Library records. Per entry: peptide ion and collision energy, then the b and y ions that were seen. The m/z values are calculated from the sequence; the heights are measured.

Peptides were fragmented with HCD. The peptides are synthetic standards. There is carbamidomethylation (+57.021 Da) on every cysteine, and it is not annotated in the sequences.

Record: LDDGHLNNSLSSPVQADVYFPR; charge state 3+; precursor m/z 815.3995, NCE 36
175.1190(190) = y1+
229.1183(80) = b2+
272.1717(490) = y2+
344.1452(20) = b3+
419.2401(330) = y3+
440.2014(70) = b8++
483.7174(110) = b9++
538.2256(470) = b5+
540.2595(10) = b10++
582.3035(569) = y4+
583.7755(20) = b11++
596.3115(50) = y10++
651.3097(370) = b6+
681.3719(999) = y5+
765.3526(210) = b7+
796.3988(619) = y6+
867.4359(809) = y7+
879.3955(200) = b8+
966.4276(310) = b9+
995.4945(839) = y8+
1079.5116(110) = b10+
1094.5629(270) = y9+
1166.5437(40) = b11+
1191.6157(470) = y10+
1253.5757(50) = b12+
1278.6477(80) = y11+
1365.6797(150) = y12+
1449.6969(20) = b14+

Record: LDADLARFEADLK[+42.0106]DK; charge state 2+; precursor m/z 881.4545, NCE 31
147.1128(250) = y1+
229.1183(100) = b2+
262.1397(450) = y2+
300.1554(70) = b3+
415.1823(110) = b4+
432.2453(320) = y3+
545.3293(430) = y4+
617.8250(30) = y10++
660.3563(70) = y5+
674.3670(450) = y11++
731.3934(120) = y6+
731.8804(70) = y12++
755.4046(80) = b7+
767.3990(999) = y13++
824.9125(80) = y14++
860.4360(70) = y7+
1007.5044(90) = y8+
1031.5156(190) = b9+
1102.5527(140) = b10+
1217.5797(889) = b11+
1234.6426(30) = y10+
1330.6637(290) = b12+
1500.7693(240) = b13+
1615.7963(190) = b14+

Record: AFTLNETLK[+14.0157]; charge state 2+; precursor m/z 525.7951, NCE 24
161.1284(40) = y1+
219.1128(350) = b2+
274.2125(20) = y2+
320.1605(160) = b3+
366.2185(10) = y6++
375.2602(40) = y3+
416.7424(170) = y7++
433.2445(10) = b4+
490.2766(100) = y8++
504.3028(50) = y4+
618.3457(350) = y5+
731.4298(290) = y6+
832.4775(999) = y7+
979.5459(20) = y8+

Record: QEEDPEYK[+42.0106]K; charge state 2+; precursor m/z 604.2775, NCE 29
147.1128(110) = y1+
258.1085(80) = b2+
317.2183(220) = y2+
353.6921(300) = y5++
387.1510(20) = b3+
411.2056(40) = y6++
480.2816(220) = y3+
502.1780(20) = b4+
609.3243(80) = y4+
706.3770(999) = y5+
821.4039(160) = y6+
891.3367(30) = b7+
950.4465(190) = y7+
1061.4421(20) = b8+
1079.4891(50) = y8+

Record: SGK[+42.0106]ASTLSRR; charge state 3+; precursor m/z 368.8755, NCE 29
145.0608(80) = b2+
175.1190(110) = y1+
266.1717(10) = y4++
315.1663(120) = b3+
316.6956(50) = y5++
360.2116(270) = y6++
395.7301(999) = y7++
418.2521(20) = y3+
480.7829(380) = y8++
509.2936(519) = y9++
531.3362(20) = y4+
719.4158(20) = y6+
790.4530(20) = y7+

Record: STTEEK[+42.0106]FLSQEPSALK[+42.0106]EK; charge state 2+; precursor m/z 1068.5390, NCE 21
147.1128(50) = y1+
276.1554(180) = y2+
446.2609(260) = y3+
559.3450(160) = y4+
630.3821(50) = y5+
718.3254(200) = b6+
794.9327(40) = y13++
814.4669(879) = y7+
859.4540(50) = y14++
865.3938(250) = b7+
923.9753(40) = y15++
943.5095(509) = y8+
978.4778(490) = b8+
1065.5099(180) = b9+
1071.5681(350) = y9+
1158.6001(999) = y10+
1193.5685(170) = b10+
1271.6842(509) = y11+
1322.6111(539) = b11+
1418.7526(360) = y12+
1588.8582(60) = y13+
1690.8170(50) = b15+
1860.9226(40) = b16+

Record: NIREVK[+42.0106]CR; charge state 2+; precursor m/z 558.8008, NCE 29
175.1190(759) = y1+
228.1343(280) = b2+
384.2354(330) = b3+
505.2551(230) = y3+
604.3235(330) = y4+
612.3464(629) = b5+
733.3661(999) = y5+
782.4519(869) = b6+
942.4825(380) = b7+

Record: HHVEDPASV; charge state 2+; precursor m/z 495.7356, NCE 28
118.0863(190) = y1+
205.1183(829) = y2+
275.1251(200) = b2+
309.6352(140) = b5++
358.1616(649) = b6++
373.2082(80) = y4+
374.1935(90) = b3+
393.6801(200) = b7++
437.1961(160) = b8++
488.2351(10) = y5+
503.2361(90) = b4+
618.2631(999) = b5+
715.3158(100) = b6+
786.3529(789) = b7+
873.3849(150) = b8+

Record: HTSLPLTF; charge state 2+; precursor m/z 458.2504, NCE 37
166.0863(999) = y1+
239.1139(370) = b2+
267.1339(300) = y2+
268.6450(40) = b5++
326.1459(110) = b3+
439.2299(759) = b4+
536.2827(60) = b5+
649.3668(90) = b6+

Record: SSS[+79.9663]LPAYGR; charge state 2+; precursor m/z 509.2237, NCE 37
175.0713(10) = b2+
175.1190(90) = y1+
232.1404(30) = y2+
282.1505(130) = y5++
342.0697(40) = b3+
395.2037(60) = y3+
466.2408(90) = y4+
563.2936(999) = y5+
676.3777(110) = y6+

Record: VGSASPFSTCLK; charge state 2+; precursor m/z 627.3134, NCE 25
147.1128(40) = y1+
157.0972(110) = b2+
244.1292(120) = b3+
260.1969(20) = y2+
315.1663(90) = b4+
402.1983(150) = b5+
420.2275(30) = y3+
426.7178(180) = y7++
470.2339(120) = y8++
521.2752(40) = y4+
549.2684(40) = y10++
577.7792(60) = y11++
608.3073(80) = y5+
646.3195(10) = b7+
755.3756(50) = y6+
852.4284(999) = y7+
939.4604(360) = y8+
1010.4976(90) = y9+
1097.5295(70) = y10+
1154.5510(100) = y11+

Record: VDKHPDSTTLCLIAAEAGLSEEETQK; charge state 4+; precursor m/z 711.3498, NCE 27
147.1128(80) = y1+
275.1714(30) = y2+
376.2191(130) = y3+
382.1771(20) = y6++
418.8643(20) = b11+++
425.6931(100) = y7++
456.5590(60) = b12+++
480.2565(20) = b4+
482.2351(60) = y8++
494.2537(160) = b13+++
505.2617(120) = y4+
510.7458(30) = y9++
517.9327(190) = b14+++
541.6118(90) = b15+++
546.2644(50) = y10++
547.7775(80) = b10++
577.3093(10) = b5+
584.6259(70) = b16+++
608.3050(60) = b17+++
627.3121(50) = b18+++
627.7928(240) = b11++
634.3043(290) = y5+
684.3348(659) = b12++
692.3362(30) = b6+
740.8768(450) = b13++
763.3469(410) = y6+
776.3954(500) = b14++
811.9140(390) = b15++
850.3788(999) = y7+
876.4352(490) = b16++
911.9538(130) = b17++
931.4642(80) = y17++
940.4645(649) = b18++
963.4630(160) = y8+
981.4636(20) = b9+
997.0066(90) = b19++
1020.4844(450) = y9+
1040.5226(20) = b20++
1091.5215(180) = y10+
1094.5476(30) = b10+
1169.5652(20) = b22++
1220.5641(50) = y11+
1291.6012(50) = y12+
1362.6383(50) = y13+
1367.6624(30) = b12+
1480.7465(20) = b13+